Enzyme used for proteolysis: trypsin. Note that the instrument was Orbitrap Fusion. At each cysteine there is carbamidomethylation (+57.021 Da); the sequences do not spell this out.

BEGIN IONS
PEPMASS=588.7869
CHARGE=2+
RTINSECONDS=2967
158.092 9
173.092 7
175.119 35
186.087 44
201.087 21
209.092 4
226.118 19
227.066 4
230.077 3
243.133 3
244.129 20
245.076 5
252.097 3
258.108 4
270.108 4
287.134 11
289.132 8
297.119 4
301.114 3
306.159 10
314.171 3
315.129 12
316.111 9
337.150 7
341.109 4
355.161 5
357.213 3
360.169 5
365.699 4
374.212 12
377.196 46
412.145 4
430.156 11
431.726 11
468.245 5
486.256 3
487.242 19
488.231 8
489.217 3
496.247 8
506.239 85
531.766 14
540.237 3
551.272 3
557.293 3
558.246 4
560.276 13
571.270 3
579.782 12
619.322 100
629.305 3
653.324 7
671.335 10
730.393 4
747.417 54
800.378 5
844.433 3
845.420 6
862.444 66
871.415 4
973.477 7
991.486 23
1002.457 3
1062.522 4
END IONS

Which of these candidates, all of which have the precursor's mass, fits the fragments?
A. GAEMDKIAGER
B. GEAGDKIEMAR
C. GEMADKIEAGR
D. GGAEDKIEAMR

D; GGAEDKIEAMR.

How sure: near certain, 99%
Annotation:
ion	m/z
a3	158.09
AE-CO internal	173.09
y1	175.12
b3	186.09
AE internal	201.09
ED-H2O internal	227.07
IE internal	243.13
DK internal	244.13
ED internal	245.08
GAE internal	258.11
a4	287.13
y2-NH3	289.13
b4-H2O	297.12
y2	306.16
IEA internal	314.17
b4	315.13
AED internal	316.11
DKI internal	357.21
y3-NH3	360.17
y6-NH3++	365.70
y6++	374.21
y3	377.20
b5-H2O	412.15
b5	430.16
y7++	431.73
EDKI internal	486.26
y8-H2O++	487.24
y4-H2O	488.23
y4-NH3	489.22
y8++	496.25
y4	506.24
y9++	531.77
b6-H2O	540.24
y10-H2O++	551.27
b6	558.25
y10++	560.28
precursor-H2O++	579.78
y5	619.32
b7-H2O	653.32
b7	671.34
y6-NH3	730.39
y6	747.42
b8	800.38
y7-H2O	844.43
y7-NH3	845.42
y7	862.44
b9	871.42
y8-H2O	973.48
y8	991.49
b10	1002.46
y9	1062.52